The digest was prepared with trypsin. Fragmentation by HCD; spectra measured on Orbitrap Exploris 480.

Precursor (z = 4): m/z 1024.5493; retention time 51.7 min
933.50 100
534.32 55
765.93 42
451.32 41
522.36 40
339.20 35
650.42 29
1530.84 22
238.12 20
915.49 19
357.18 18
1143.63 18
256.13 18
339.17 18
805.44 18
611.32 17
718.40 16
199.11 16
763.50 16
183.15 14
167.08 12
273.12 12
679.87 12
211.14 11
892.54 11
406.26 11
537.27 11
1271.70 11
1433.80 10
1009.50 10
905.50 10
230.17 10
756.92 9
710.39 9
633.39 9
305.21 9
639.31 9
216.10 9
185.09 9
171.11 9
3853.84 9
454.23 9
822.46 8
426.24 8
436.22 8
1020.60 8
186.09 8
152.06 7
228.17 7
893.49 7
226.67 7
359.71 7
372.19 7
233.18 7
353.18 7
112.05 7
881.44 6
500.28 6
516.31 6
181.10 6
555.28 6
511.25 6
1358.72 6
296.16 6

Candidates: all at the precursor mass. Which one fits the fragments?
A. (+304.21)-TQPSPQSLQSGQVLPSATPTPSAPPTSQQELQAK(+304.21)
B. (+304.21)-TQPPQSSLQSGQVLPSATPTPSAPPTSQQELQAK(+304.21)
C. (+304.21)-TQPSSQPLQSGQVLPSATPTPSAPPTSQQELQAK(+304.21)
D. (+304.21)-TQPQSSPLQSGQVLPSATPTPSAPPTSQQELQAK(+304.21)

It's C: (+304.21)-TQPSSQPLQSGQVLPSATPTPSAPPTSQQELQAK(+304.21). b and y ions matched: 16 for A, 15 for B, 18 for C and 16 for D.

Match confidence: 0.99
Peak identities: internal PS-18 167.08, internal TP-28 171.11, internal TP-18 181.10, internal PL-28 183.15, internal PS 185.09, internal GQ 186.09, internal TP 199.11, internal PL 211.14, internal SQ 216.10, internal PSA-18 238.12, internal PSA 256.13, internal QSG 273.12, internal PTP 296.16, tag ion 305.21, internal QPL 339.20, internal PSAP 353.18, internal PSAT 357.18, internal SGQV 372.19, b1 406.26, internal SQPL 426.24, y1 451.32, internal PSATP 454.23, internal PPTSQ 511.25, b2-18 516.31, y2 522.36, b2 534.32, internal PSATPT 555.28, internal PLQSGQ 611.32, y3-17 633.39, internal PPTSQQ 639.31, y3 650.42, b4 718.40, y11-18(2+) 756.92, y4 763.50, y11(2+) 765.93, b5 805.44, y5 892.54, y14(2+) 893.49, a6 905.50, b6-18 915.49, b6 933.50, y6 1020.60, b8 1143.63, b9 1271.70, b10 1358.72, y10 1433.80, y11 1530.84